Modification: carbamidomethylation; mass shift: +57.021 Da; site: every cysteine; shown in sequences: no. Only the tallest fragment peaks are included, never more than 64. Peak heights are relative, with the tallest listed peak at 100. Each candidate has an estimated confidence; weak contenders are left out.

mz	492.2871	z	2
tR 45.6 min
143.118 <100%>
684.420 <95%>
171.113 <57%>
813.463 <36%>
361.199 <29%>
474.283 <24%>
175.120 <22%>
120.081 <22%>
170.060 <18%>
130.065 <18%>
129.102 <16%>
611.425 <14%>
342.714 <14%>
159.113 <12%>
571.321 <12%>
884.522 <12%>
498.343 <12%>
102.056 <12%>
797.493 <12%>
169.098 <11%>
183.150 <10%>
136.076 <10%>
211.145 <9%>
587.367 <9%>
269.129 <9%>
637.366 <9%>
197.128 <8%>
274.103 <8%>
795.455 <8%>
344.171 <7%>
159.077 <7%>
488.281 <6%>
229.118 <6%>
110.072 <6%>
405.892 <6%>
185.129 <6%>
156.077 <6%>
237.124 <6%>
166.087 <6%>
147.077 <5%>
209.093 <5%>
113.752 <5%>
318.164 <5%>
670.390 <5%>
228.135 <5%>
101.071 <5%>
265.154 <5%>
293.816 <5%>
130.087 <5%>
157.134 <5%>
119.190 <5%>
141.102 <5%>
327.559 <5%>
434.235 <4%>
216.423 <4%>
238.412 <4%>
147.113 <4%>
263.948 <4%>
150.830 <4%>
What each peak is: 175.120 = y1, 361.199 = y2, 474.283 = y3, 587.367 = y4, 684.420 = y5, 342.714 = y5^2, 813.463 = y6, 171.113 = b2, 344.171 = y2-NH3, 795.455 = y6-H2O, 143.118 = a2, 183.150 = internal PI-CO, 211.145 = internal PI, 229.118 = internal VE, 102.056 = E immonium
Best candidate: AVEPIIWR
Reliability: 0.99
Formula: C47H74N12O11
Calculated monoisotopic mass: 982.5600 Da
Mass error: -0.4 ppm
Cleavages seen: 6 of 7
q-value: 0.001
Protein: Probable membrane protein (Rv2799, I6XFB7)
Residues: 118-125
Order not shown by the fragments: A1-V2

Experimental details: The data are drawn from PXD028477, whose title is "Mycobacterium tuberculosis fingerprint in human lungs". The study's record names Homo sapiens and Mycobacterium tuberculosis H37Rv. Conditions of this sample: material: exhaled breath condensate; extract: total protein, trypsin digest. Proteolysis: trypsin. Measurements were performed with Q Exactive HF-X as the instrument.